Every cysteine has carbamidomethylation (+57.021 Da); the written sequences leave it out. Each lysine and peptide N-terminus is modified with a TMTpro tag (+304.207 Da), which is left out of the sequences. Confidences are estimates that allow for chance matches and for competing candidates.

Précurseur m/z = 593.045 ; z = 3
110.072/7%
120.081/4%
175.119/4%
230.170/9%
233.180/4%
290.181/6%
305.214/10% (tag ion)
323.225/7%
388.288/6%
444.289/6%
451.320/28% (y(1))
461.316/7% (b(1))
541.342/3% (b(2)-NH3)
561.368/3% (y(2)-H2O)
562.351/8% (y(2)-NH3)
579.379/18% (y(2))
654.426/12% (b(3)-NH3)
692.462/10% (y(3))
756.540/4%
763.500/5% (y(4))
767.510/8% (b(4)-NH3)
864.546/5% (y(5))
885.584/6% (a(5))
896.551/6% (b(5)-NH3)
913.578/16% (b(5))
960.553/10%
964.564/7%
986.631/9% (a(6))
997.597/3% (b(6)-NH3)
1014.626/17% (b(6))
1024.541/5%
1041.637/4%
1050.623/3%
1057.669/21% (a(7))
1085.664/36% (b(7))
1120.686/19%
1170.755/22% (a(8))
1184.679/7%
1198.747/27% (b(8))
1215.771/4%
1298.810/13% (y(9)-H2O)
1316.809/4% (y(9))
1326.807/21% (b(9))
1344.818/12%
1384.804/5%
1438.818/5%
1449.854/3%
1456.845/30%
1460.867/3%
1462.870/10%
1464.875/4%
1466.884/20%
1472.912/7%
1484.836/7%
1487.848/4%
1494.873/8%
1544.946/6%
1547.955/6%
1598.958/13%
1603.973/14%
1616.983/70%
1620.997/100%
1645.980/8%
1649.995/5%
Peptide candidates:
1. RPLLETALQK - 0.99
Mods: only the fixed ones; Elemental formula: C68[13C]14H143N17[15N]4O21; Calculated mass: 1776.1118 Da; Explained intensity: 41%; Bond coverage: 6 of 9; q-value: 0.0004; Residues the ladder does not order: P2-E5

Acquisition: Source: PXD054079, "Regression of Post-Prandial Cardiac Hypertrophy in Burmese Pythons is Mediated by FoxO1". Sample from Python bivittatus. Sample conditions: material: heart ventricle tissue; mixed: pooled feeding timepoints (TMT multiplex). Protease used: trypsin. The mass spectrometer was Q Exactive HF-X. These are deconvoluted peaks, so an ion of higher charge, the precursor included, can appear at its 1+ m/z.